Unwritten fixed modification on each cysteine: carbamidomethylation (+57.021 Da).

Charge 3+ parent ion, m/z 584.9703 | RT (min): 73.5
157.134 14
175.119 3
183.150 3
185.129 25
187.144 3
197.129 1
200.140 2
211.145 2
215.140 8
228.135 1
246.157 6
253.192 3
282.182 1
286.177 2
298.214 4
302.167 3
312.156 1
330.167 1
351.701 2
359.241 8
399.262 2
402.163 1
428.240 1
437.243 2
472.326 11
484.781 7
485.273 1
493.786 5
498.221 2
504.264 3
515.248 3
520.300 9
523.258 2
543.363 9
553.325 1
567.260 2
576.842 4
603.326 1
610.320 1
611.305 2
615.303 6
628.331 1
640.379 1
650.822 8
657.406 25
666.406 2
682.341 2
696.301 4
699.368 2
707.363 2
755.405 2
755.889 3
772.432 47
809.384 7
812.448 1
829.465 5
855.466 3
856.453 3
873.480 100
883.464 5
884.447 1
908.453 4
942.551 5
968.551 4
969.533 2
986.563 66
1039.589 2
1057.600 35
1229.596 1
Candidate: ELPIAPSHVIEMSSSR (prob. 99%)
Elemental formula: C75H125N21O25S; Calculated mass: 1751.8876 Da; Matched intensity: 19%; Backbone bonds with an ion: 10 of 15; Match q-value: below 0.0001; From protein: RNA-binding protein 33 (RBM33, Q96EV2); Protein's organism: Homo sapiens; Precursor neutral mass: 1751.889 Da; Residues the ladder does not order: E1-L2, P6-S7, M12-S15
Labelled peaks: 175.119: y1+, 567.260: y5+, 696.301: y6+, 809.384: y7+, 908.453: y8+, 523.258: y9++, 1229.596: y11+, 615.303: y11++, 650.822: y12++, 707.363: y13++, 755.889: y14++, 504.264: y14+++, 1057.600: b10+, 1039.589: b10-H2O+, 520.300: b10-H2O++, 215.140: a2+

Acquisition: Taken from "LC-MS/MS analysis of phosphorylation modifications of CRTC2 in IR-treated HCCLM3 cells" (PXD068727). This one is from Homo sapiens. Peptides were produced with trypsin as the protease. Spectra were recorded on Orbitrap Eclipse using HCD fragmentation.